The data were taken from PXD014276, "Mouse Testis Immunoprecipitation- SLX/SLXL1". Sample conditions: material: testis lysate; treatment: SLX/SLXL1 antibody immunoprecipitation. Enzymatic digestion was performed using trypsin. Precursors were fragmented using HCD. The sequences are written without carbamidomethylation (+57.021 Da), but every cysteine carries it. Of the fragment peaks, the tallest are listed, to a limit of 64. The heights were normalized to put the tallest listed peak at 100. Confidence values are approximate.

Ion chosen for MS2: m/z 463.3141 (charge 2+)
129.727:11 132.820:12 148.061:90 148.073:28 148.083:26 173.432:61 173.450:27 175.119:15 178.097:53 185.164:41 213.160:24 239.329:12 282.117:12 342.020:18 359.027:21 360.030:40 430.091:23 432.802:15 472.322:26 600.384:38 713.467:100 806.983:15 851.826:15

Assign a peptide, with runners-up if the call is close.
#1 LVLQALLR 0.98

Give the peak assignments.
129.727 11 none
132.820 12 none
148.061 90 none
148.073 28 none
148.083 26 none
173.432 61 none
173.450 27 none
175.119 15 y1
178.097 53 none
185.164 41 a2
213.160 24 b2
239.329 12 none
282.117 12 none
342.020 18 none
359.027 21 none
360.030 40 none
430.091 23 none
432.802 15 none
472.322 26 y4
600.384 38 y5
713.467 100 y6
806.983 15 none
851.826 15 none

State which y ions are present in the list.
y1, y4, y5 and y6.